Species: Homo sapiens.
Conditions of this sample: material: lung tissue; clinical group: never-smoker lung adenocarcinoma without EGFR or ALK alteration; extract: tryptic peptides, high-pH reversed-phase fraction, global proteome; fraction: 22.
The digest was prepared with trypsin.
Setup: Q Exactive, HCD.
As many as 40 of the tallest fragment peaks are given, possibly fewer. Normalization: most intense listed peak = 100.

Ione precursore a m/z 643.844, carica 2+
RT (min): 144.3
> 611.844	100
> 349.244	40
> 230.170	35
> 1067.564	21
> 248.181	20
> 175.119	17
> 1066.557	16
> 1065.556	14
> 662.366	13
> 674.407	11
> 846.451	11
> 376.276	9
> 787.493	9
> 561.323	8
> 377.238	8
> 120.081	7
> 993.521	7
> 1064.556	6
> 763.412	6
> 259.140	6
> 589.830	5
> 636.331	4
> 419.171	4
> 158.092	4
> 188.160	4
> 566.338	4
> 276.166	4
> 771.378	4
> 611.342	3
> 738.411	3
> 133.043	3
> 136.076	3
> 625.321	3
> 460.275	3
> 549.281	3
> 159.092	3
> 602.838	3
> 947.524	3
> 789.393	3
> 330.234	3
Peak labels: y1 +R (175.119) | y2 +T (276.166) | y4 +LC(+57.02) (549.281) | y5 +I (662.366) | y6 +T (763.412) | b1 +(+229.16)-F (377.238) | b3 +M(+15.99)T (625.321) | b4 +I (738.411) | y1-NH3 (158.092) | y2-NH3 (259.140) | y3-NH3 (419.171) | y7-CH4SO (846.451) | b2-CH4SO (460.275) | b3-CH4SO (561.323) | b4-CH4SO (674.407) | b5-CH4SO (787.493) | b6-CH4SO (947.524) | a1 (349.244) | precursor-CH4SO 2+ (611.844) | imm(F) (120.081) | imm(C(cam)) (133.043) | whole tag (230.170)
Possible identities:
1) (+229.16)-FM(+15.99)TILC(+57.02)TR [99%]
Matched intensity: 70%; Backbone bonds with an ion: 6 of 7; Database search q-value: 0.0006; Precursor neutral mass: 1285.673 Da; Stretches of unproven order: L5-C6